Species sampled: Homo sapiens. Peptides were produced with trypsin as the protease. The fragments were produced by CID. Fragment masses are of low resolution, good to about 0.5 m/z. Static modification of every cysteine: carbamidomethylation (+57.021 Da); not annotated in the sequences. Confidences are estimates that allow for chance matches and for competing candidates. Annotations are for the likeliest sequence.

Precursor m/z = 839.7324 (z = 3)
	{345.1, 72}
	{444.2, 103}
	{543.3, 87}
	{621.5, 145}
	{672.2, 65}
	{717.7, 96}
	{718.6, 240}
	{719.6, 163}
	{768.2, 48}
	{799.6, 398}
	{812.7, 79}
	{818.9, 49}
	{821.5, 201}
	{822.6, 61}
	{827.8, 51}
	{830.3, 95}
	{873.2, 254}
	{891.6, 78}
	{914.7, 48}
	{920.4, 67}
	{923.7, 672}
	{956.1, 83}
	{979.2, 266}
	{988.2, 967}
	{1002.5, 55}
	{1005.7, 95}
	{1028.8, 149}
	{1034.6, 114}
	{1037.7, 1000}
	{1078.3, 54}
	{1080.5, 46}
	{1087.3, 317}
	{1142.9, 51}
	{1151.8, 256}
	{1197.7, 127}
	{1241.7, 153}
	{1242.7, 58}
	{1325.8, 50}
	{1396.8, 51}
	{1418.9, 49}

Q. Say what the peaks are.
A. {"y7": 830.3, "y9": 1002.5, "y12": 1241.7, "y12++": 621.5, "y15++": 799.6, "y16++": 873.2, "y17++": 923.7, "y18++": 988.2, "y19++": 1037.7, "y20++": 1087.3, "y21++": 1151.8, "y21+++": 768.2, "b3": 345.1, "b4": 444.2, "b5": 543.3, "b6": 672.2, "b8": 920.4, "b9": 1080.5, "y18-H2O++": 979.2, "y19-H2O++": 1028.8, "y12 iso1": 1242.7}

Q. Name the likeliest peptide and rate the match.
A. SQEVVETM(ox)CPVPAAATSNVHM(ox)VK - confident, 99%

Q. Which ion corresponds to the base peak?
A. You are looking at y19++ at m/z 1037.7, which corresponds to the last 19 residues (VETMCPVPAAATSNVHMVK), charge 2+.

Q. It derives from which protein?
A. KN motif and ankyrin repeat domain-containing protein 2 (KANK2, Q63ZY3), residues 381 to 403.